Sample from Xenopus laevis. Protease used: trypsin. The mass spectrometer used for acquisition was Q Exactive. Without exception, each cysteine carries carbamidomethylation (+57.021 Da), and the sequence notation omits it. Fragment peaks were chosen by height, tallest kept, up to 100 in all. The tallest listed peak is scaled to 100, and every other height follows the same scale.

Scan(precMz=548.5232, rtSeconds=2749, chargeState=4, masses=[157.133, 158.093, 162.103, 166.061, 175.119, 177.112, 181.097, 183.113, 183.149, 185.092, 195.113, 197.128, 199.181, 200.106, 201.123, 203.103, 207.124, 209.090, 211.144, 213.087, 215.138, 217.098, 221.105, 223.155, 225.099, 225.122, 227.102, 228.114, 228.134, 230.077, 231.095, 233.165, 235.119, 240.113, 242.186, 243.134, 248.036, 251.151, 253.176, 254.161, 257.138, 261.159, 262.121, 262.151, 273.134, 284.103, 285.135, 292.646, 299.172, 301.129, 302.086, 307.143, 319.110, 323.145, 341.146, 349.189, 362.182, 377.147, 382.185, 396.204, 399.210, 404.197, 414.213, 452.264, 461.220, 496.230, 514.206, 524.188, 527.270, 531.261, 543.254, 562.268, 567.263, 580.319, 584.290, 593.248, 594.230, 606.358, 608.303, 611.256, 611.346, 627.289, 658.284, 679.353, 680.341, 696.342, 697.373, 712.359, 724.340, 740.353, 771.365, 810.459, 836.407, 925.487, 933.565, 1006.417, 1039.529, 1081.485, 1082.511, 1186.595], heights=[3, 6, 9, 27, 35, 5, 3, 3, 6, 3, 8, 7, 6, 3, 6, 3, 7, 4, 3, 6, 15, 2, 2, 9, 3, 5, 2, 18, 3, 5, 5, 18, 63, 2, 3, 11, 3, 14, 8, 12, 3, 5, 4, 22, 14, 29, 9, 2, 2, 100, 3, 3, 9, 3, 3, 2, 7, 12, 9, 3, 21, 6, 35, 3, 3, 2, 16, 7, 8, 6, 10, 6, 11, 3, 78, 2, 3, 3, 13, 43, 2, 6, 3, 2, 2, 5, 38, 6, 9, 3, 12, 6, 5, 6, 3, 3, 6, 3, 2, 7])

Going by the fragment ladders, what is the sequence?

With a charge of 4+, the precursor at m/z 548.5232 amounts to 2190.064 Da as a neutral molecule.

In the y series, reading runs from the C-terminus and begins at water plus a proton (19.018):
y1 175.119: +156.101 = R
y2 262.151: +87.032 = S
y3 399.210: +137.059 = H
y4 527.270: +128.060 = Q
y5 584.290: +57.020 = G
y6 697.373: +113.083 = L/I
y7 810.459: +113.086 = L/I
y8 925.487: +115.028 = D
y9 1039.529: +114.042 = N
y10 1186.595: +147.066 = F
Step from the final y ion to the whole peptide (MH+): 1004.48 = unidentified residues

b series, read from the N-terminus, starting from a proton (1.007):
b2 301.129: +300.122 = a gap consistent with H + Y, or N + W
b3 414.213: +113.084 = L/I
b4 543.254: +129.041 = E
b6 771.365: +228.111 = a gap consistent with D + L/I, or E + V, or M + P

From b 771.365, y 1186.595 and the neutral mass: 234.12 = a gap consistent with A + Y, or F + S, or H + P

So far the sequence reads (300.122 Da)LE(228.111 Da)(234.12 Da)FNDLLGQHSR, with masses in place of the unread parts. Each L may be isoleucine.

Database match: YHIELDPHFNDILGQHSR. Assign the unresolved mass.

- YH: calculated 300.122, observed 300.122
- LD: calculated 228.111, observed 228.111
- PH: calculated 234.112, observed 234.12
Whole peptide: calculated 2190.061 Da, measured 2190.064.

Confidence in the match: very high
Peak assignments:
158.093	y1-NH3
175.119	y1
185.092	internal DP-CO
200.106	y3^2
207.124	internal PH-CO
213.087	internal DP
215.138	internal IE-CO
223.155	internal HI-CO
225.099	internal HS
225.122	internal IE-H2O
230.077	internal ND
235.119	internal PH
243.134	internal IE
251.151	internal HI
257.138	internal HF-CO
262.151	y2
273.134	a2
285.135	internal HF
292.646	y5^2
299.172	internal LGQ
301.129	b2
323.145	internal GQH
349.189	y6^2
377.147	internal FND
382.185	y3-NH3
396.204	y10^3
399.210	y3
414.213	b3
496.230	internal PHFN
514.206	internal HFND
527.270	y4
543.254	b4
567.263	y5-NH3
584.290	y5
611.256	internal PHFND
680.341	y6-NH3
697.373	y6
724.340	internal PHFNDI
771.365	b6
810.459	y7
925.487	y8
1039.529	y9
1186.595	y10